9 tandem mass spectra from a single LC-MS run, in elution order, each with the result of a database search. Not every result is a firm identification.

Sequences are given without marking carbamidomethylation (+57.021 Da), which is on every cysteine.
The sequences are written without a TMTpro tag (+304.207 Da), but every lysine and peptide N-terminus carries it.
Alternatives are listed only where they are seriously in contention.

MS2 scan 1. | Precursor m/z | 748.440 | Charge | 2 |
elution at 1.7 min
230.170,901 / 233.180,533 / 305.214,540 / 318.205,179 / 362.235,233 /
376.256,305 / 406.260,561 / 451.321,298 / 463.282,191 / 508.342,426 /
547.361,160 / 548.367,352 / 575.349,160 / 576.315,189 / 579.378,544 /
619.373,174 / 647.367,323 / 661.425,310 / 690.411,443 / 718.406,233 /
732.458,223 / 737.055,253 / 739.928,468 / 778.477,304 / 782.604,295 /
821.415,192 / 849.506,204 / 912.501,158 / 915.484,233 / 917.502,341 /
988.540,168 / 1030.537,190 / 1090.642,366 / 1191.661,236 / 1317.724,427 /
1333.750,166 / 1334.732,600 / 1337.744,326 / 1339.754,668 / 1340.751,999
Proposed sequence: TGPSAAQAGK [0.99]
Fragment ions: 451.321 = y(1), 508.342 = y(2), 579.378 = y(3), 778.477 = y(5), 849.506 = y(6), 406.260 = b(1), 463.282 = b(2), 647.367 = b(4), 718.406 = b(5), 917.502 = b(7), 988.540 = b(8), 690.411 = y(4)-NH3, 619.373 = a(4), 739.928 = parent-NH3++, 305.214 = whole tag

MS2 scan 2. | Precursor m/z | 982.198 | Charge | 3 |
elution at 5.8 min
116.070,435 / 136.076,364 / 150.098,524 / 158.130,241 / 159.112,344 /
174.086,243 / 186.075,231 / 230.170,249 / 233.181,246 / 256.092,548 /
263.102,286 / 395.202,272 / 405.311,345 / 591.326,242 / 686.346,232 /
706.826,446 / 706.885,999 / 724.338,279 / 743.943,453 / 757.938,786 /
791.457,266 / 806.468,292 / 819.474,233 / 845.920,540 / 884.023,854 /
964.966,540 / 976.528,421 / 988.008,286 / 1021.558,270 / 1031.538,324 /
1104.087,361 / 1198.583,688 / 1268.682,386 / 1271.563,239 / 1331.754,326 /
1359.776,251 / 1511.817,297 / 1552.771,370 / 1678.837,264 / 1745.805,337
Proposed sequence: QASVTYQKPDKQEEFYA [0.60]
Fragment ions: 791.457 = b(5), 757.938 = b(8)++, 806.468 = b(9)++, 976.528 = parent-NH3+++, 136.076 = imm Y

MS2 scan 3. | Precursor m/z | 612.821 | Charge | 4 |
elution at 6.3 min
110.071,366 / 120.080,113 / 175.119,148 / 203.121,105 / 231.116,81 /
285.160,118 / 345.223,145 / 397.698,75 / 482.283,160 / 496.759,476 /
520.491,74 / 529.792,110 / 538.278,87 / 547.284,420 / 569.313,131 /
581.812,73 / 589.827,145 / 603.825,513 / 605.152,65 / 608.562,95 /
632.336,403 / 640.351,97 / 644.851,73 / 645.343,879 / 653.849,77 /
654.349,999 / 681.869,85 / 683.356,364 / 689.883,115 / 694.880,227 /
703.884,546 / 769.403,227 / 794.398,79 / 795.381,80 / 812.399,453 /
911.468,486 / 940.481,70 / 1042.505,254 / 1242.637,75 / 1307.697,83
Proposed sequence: MRPSTDTITVMVENSHGLR [0.99]
Fragment ions: 175.119 = y(1), 345.223 = y(3), 482.283 = y(4), 569.313 = y(5), 285.160 = y(5)++, 683.356 = y(6), 812.399 = y(7), 911.468 = y(8), 1042.505 = y(9), 496.759 = b(6)++, 547.284 = b(7)++, 603.825 = b(8)++, 1307.697 = b(9), 654.349 = b(9)++, 703.884 = b(10)++, 769.403 = b(11)++, 940.481 = b(14)++, 397.698 = y(7)-H2O++, 538.278 = b(7)-H2O++, 645.343 = b(9)-H2O++, 694.880 = b(10)-H2O++, 608.562 = parent-NH3++++, 203.121 = VM-CO internal, 231.116 = VM internal, 110.071 = imm H

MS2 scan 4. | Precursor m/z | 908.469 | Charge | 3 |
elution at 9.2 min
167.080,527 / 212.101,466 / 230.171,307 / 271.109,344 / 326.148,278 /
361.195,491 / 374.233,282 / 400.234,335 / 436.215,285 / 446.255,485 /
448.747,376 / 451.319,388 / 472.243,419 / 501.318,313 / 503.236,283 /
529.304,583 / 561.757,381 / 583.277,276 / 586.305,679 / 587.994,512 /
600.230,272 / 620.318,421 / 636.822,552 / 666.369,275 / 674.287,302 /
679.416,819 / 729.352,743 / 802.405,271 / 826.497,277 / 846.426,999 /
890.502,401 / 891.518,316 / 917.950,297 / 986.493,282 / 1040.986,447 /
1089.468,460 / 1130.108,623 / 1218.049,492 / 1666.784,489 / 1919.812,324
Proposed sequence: SHSTEPNLSSFLNDPNPMK [0.90]
Fragment ions: 451.319 = y(1), 679.416 = y(3), 890.502 = y(5), 529.304 = b(2), 846.426 = b(5), 472.243 = b(6)++, 620.318 = b(9)-H2O++, 326.148 = HST internal

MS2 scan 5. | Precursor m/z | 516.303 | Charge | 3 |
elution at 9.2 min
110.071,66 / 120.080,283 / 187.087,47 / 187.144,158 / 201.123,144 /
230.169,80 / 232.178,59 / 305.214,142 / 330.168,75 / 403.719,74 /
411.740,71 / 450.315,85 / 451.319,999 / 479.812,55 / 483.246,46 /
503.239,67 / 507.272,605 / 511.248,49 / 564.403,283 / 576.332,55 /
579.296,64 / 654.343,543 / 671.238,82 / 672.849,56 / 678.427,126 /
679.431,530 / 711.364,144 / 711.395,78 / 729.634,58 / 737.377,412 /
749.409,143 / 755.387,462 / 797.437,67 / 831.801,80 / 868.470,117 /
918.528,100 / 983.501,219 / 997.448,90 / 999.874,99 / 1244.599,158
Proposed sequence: SDFTIDLK [0.99]
Fragment ions: 451.319 = y(1), 564.403 = y(2), 679.431 = y(3), 507.272 = b(2), 654.343 = b(3), 755.387 = b(4), 868.470 = b(5), 983.501 = b(6), 737.377 = b(4)-H2O, 330.168 = TID internal, 120.080 = imm F, 305.214 = whole tag

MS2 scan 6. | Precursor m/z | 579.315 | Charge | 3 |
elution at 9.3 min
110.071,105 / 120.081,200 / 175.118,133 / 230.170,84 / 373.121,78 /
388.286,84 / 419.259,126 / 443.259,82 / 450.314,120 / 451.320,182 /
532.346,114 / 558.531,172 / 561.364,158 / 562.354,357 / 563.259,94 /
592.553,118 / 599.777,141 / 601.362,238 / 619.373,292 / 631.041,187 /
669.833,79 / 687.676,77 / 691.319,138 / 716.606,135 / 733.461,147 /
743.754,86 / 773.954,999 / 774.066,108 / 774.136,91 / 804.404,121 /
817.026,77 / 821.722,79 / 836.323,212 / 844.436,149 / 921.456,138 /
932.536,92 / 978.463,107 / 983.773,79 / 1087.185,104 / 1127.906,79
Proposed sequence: NLSLEAIQLCDR [0.99]
Fragment ions: 175.118 = y(1), 563.259 = y(4), 691.319 = y(5), 804.404 = y(6), 419.259 = b(1), 532.346 = b(2), 619.373 = b(3), 932.536 = b(6), 601.362 = b(3)-H2O

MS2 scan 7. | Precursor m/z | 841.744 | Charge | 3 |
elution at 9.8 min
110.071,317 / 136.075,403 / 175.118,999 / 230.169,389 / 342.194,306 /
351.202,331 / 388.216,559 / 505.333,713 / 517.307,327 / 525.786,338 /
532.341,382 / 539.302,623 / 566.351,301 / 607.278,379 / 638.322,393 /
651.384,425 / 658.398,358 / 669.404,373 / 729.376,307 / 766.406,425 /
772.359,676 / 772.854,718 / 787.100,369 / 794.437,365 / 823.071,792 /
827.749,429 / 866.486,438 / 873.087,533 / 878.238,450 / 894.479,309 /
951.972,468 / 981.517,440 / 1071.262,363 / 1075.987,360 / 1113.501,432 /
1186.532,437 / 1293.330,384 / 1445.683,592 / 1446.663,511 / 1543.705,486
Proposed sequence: SIGSSGTSPPYCCVDLYSLR [0.90]
Fragment ions: 175.118 = y(1), 651.384 = y(5), 766.406 = y(6), 1445.683 = y(11), 505.333 = b(2), 894.479 = b(7), 981.517 = b(8), 866.486 = a(7), 136.075 = imm Y

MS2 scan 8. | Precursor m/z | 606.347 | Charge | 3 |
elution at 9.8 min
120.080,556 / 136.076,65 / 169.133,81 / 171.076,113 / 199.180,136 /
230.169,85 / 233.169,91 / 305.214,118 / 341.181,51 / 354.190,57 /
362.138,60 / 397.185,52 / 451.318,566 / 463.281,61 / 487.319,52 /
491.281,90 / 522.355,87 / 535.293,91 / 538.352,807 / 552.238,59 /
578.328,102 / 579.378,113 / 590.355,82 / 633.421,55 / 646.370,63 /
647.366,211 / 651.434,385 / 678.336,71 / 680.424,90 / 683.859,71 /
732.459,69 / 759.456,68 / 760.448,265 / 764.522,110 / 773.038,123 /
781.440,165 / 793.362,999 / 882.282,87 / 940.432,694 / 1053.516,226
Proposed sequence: GNSDDFILISK [0.99]
Fragment ions: 451.318 = y(1), 538.352 = y(2), 651.434 = y(3), 764.522 = y(4), 678.336 = b(4), 793.362 = b(5), 940.432 = b(6), 1053.516 = b(7), 633.421 = y(3)-H2O, 120.080 = imm F, 305.214 = whole tag

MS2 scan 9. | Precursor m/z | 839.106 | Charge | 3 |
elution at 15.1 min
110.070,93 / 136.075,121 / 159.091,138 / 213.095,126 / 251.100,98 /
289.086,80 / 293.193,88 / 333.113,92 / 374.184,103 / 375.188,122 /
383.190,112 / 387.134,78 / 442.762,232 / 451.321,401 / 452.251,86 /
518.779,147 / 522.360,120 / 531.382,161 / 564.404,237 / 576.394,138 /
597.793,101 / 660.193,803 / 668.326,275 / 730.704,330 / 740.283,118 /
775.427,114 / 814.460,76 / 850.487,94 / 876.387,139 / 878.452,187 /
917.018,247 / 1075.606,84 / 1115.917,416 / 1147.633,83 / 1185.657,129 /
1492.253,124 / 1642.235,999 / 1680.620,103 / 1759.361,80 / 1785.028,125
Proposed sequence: EM[Oxidation]SPLWEMVQDGIDLK [0.90]
Fragment ions: 451.321 = y(1), 564.404 = y(2), 668.326 = b(3), 878.452 = b(5), 1075.606 = y(7)-NH3, 814.460 = b(5)-CH4SO, 159.091 = imm W

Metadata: Sample species: Homo sapiens. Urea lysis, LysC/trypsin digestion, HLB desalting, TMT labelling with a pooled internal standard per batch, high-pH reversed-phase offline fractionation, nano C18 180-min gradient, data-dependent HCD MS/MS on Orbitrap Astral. Recorded for this sample: run type: fraction series; material: spinal cord tissue; extract: high-pH reversed-phase peptide fraction; fraction: 87. Proteolysis: trypsin. Which instrument and fragmentation? Orbitrap Astral and HCD.